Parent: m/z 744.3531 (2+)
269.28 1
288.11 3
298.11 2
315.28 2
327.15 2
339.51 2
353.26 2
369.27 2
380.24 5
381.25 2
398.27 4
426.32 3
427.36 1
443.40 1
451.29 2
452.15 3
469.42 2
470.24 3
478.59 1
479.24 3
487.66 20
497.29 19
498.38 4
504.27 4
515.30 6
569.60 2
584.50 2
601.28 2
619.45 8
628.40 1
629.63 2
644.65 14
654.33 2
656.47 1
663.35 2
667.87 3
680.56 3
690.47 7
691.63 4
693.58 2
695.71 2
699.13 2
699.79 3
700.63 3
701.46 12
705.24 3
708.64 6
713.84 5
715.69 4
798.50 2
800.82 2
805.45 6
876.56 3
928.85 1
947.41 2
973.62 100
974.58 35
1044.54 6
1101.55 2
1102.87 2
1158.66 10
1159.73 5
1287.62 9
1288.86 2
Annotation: 504.27 = y4; 619.45 = y5; 690.47 = y6; 805.45 = y7; 876.56 = y8; 973.62 = y9; 487.66 = y9^2+; 1044.54 = y10; 1101.55 = y11; 1158.66 = y12; 1287.62 = y13; 644.65 = y13^2+; 515.30 = b6; 798.50 = b9; 369.27 = b4-18; 426.32 = b5-18; 497.29 = b6-18; 498.38 = b6-18 isotope; 691.63 = y6 isotope; 974.58 = y9 isotope; 1159.73 = y12 isotope
Proposed peptides: {"TVEGGAPADADSELR": "firm, 99%"}
Mods: none | Molecular formula: C60H98N18O26 | Monoisotopic mass: 1486.6900 Da | Error: +1.1 ppm | Intensity explained: 71% | Order not shown by the fragments: T1-V2, S12-R15

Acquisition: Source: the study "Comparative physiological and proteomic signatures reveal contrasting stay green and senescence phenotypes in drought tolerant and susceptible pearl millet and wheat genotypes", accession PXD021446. Species listed for the study: Triticum aestivum and [Pennisetum] glaucum subsp. monodii. The sample: extract: total protein, SDS-PAGE pre-fractionated, in-gel tryptic digest. Protein digestion was performed with trypsin. Peptides were fragmented with CID and the spectra were recorded on LTQ Orbitrap Elite. Fragment masses are of low resolution, good to about 0.5 m/z.